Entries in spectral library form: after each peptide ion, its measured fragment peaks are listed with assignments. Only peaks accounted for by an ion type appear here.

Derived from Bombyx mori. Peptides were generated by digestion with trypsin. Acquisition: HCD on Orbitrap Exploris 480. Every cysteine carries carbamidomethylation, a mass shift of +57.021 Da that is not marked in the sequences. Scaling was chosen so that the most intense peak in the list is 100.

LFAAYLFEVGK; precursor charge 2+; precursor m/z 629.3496
136.076/15% "Imm-Y";
143.082/2% "internal-AA";
147.113/7% "y1";
186.124/3% "y2-H2O";
191.118/7% "internal-FA-CO";
204.134/17% "y2";
207.113/3% "internal-AY-CO";
219.113/8% "internal-FA";
233.165/100% "a2";
235.107/6% "internal-AY";
249.125/1% "internal-FE-CO";
249.160/5% "internal-YL-CO";
261.160/54% "b2";
277.119/7% "internal-FE";
277.155/7% "internal-YL";
290.150/7% "internal-FAA";
303.203/20% "y3";
306.145/15% "internal-AAY";
332.198/21% "b3";
375.238/2% "a4";
376.185/5% "internal-FEV";
390.203/7% "internal-LFE";
403.234/3% "b4";
414.236/5% "y4-H2O";
419.232/9% "y7-H2O++";
424.225/3% "internal-YLF";
432.246/13% "y4";
453.212/3% "internal-FAAY";
489.273/2% "internal-LFEV";
495.263/3% "internal-AYLF";
553.267/6% "internal-YLFE";
561.298/1% "y5-H2O";
566.296/5% "b5";
579.314/22% "y5";
692.398/17% "y6";
855.460/16% "y7";
926.498/18% "y8";
997.536/26% "y9"
ID confidence: 0.99

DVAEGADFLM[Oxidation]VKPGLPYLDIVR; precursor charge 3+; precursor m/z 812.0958
171.113/2% "internal-VA";
173.092/10% "internal-AE-CO";
175.119/11% "y1";
187.073/2% "internal-EG";
187.108/100% "a2";
201.087/18% "internal-AE";
201.124/3% "internal-LD-CO";
215.103/54% "b2";
219.115/4% "internal-M[Oxidation]V-CO";
228.171/3% "internal-VK";
229.119/2% "internal-LD";
233.165/3% "internal-FL-CO";
244.094/4% "internal-GAD";
247.111/4% "internal-M[Oxidation]V";
258.109/10% "internal-AEG";
258.143/2% "a3";
261.126/4% "internal-LM[Oxidation]";
261.159/2% "internal-FL";
263.106/2% "internal-DF";
268.166/2% "internal-PGL";
286.140/23% "b3";
360.195/2% "internal-LM[Oxidation]V";
373.136/4% "internal-EGAD";
376.189/3% "internal-DFL";
387.273/11% "y3";
391.164/2% "internal-GADF";
396.263/3% "internal-KPGL";
408.198/3% "internal-FLM[Oxidation]";
415.185/2% "b4";
438.254/4% "y7++";
502.300/3% "y4";
523.223/4% "internal-DFLM[Oxidation]";
543.244/2% "b6";
615.385/3% "y5";
635.882/4% "y11++";
636.378/4% "y11++ 13C";
758.934/4% "y13++";
778.445/3% "y6";
875.500/24% "y7";
889.002/4% "y15++";
914.530/2% "y16-CH4SO++";
946.521/3% "y16++";
978.556/8% "y18-CH4SO++";
988.580/2% "y8";
1010.560/9% "y18++";
1045.605/6% "y9";
1066.567/2% "y19-NH3++";
1075.070/4% "y19++";
1110.594/7% "y20++";
1142.661/79% "y10";
1270.763/17% "y11";
1369.832/7% "y12";
1516.867/2% "y13"
ID confidence: 0.99

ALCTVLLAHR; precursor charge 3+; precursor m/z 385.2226
133.043/39% "Imm-C(cam)";
157.134/100% "a2";
158.093/9% "y1-NH3";
175.119/80% "y1";
185.129/25% "b2";
248.655/4% "y4++";
295.152/8% "y2-NH3";
305.197/5% "y5++";
312.178/15% "y2";
322.186/6% "internal-LAH";
343.145/16% "internal-CTV-H2O";
361.154/12% "internal-CTV";
383.216/49% "y3";
474.240/4% "internal-LCTV";
479.268/6% "y4-NH3";
496.300/58% "y4";
609.384/63% "y5";
708.454/34% "y6";
809.505/13% "y7"
ID confidence: 0.99

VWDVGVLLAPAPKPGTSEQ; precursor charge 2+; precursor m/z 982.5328
159.092/13% "Imm-W";
256.166/9% "internal-VGV";
258.163/7% "a2";
270.181/8% "internal-GVL";
272.125/6% "internal-DVG";
286.155/13% "b2";
369.251/6% "internal-VGVL";
371.193/14% "internal-DVGV";
394.246/7% "internal-PAPK";
401.182/34% "b3";
500.254/5% "b4";
529.278/7% "a5";
539.259/5% "b5-H2O";
557.274/17% "b5";
618.273/69% "y6";
656.343/18% "b6";
724.388/4% "y15-NH3++";
746.375/5% "y7";
769.433/9% "b7";
843.423/49% "y8";
882.502/5% "b8";
914.457/9% "y9";
993.502/5% "y10-H2O";
1011.512/100% "y10";
1082.550/47% "y11";
1195.634/30% "y12";
1308.720/25% "y13";
1407.796/6% "y14";
1464.808/14% "y15"
ID confidence: 0.99

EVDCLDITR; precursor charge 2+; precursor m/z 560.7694
133.044/18% "Imm-C(cam)";
175.117/30% "y1";
201.125/87% "a2";
211.109/29% "b2-H2O";
259.141/7% "y2-NH3";
276.168/20% "y2";
326.136/18% "b3-H2O";
389.252/38% "y3";
496.255/9% "y8++";
504.184/8% "b4";
504.276/79% "y4";
617.363/52% "y5";
777.392/45% "y6";
874.417/6% "y7-H2O";
892.423/100% "y7"
ID confidence: 0.99

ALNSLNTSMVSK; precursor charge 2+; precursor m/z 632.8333
147.113/21% "y1";
157.134/100% "a2";
173.129/6% "internal-SL-CO";
174.087/8% "internal-NS-CO";
183.113/5% "internal-SL-H2O";
184.072/6% "internal-NS-H2O";
185.129/41% "b2";
198.088/4% "internal-NT-H2O";
201.123/8% "internal-SL";
202.083/16% "internal-NS";
216.098/10% "internal-NT";
216.135/5% "y2-H2O";
228.135/10% "internal-LN";
234.145/27% "y2";
297.156/8% "internal-LNS-H2O";
299.173/10% "b3";
315.167/10% "internal-LNS";
333.214/12% "y3";
368.194/10% "b4-H2O";
386.205/8% "b4";
434.171/5% "internal-NTSM";
464.256/8% "y4";
551.287/14% "y5";
652.335/18% "y6";
748.363/6% "y7-H2O";
749.352/8% "y7-NH3";
766.378/46% "y7";
862.439/3% "y8-NH3";
879.463/24% "y8";
948.483/4% "y9-H2O";
966.495/22% "y9";
1062.528/4% "y10-H2O";
1063.519/11% "y10-NH3";
1080.538/29% "y10"
ID confidence: 0.99